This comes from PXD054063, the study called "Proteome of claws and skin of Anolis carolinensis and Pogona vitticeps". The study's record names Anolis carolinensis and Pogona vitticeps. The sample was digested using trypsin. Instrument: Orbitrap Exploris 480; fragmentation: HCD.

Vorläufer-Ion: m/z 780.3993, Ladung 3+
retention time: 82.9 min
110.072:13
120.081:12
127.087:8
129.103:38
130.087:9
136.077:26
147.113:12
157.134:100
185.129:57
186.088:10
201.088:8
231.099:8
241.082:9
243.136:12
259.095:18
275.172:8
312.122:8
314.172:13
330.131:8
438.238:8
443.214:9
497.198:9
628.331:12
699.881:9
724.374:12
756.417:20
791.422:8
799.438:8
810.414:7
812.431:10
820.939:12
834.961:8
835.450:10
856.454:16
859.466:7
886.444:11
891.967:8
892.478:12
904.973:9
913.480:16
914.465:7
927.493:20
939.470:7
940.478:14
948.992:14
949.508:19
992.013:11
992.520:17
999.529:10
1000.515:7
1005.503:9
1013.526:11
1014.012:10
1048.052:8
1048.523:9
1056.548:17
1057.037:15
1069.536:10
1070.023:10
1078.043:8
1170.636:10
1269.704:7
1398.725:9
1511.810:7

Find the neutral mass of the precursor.
2338.176 Da, i.e. (m/z − 1.00728) × 3.

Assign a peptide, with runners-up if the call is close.
  ALEEANAELEVK(+43.01)IREYYQK (confidence 90%)

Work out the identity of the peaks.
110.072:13 ?
120.081:12 ?
127.087:8 ?
129.103:38 y1-H2O
130.087:9 y1-NH3
136.077:26 Imm-Y
147.113:12 y1
157.134:100 a2
185.129:57 b2
186.088:10 int(AN)
201.088:8 int(EA)
231.099:8 int(EE-CO)
241.082:9 int(EE-H2O)
243.136:12 int(LE)
259.095:18 int(EE)
275.172:8 y2
312.122:8 int(EEA-H2O)
314.172:13 b3
330.131:8 int(EEA)
438.238:8 y3
443.214:9 b4
497.198:9 ?
628.331:12 ?
699.881:9 y10^2+
724.374:12 ?
756.417:20 y11^2+
791.422:8 ?
799.438:8 ?
810.414:7 ?
812.431:10 y12-NH3^2+
820.939:12 y12^2+
834.961:8 ?
835.450:10 ?
856.454:16 y13^2+
859.466:7 ?
886.444:11 y6
891.967:8 ?
892.478:12 ?
904.973:9 y14-NH3^2+
913.480:16 y14^2+
914.465:7 ?
927.493:20 ?
939.470:7 ?
940.478:14 y15-NH3^2+
948.992:14 y15^2+
949.508:19 ?
992.013:11 ?
992.520:17 ?
999.529:10 y7
1000.515:7 ?
1005.503:9 ?
1013.526:11 y16^2+
1014.012:10 ?
1048.052:8 ?
1048.523:9 ?
1056.548:17 ?
1057.037:15 ?
1069.536:10 y17-NH3^2+
1070.023:10 ?
1078.043:8 y17^2+
1170.636:10 y8
1269.704:7 y9
1398.725:9 y10
1511.810:7 y11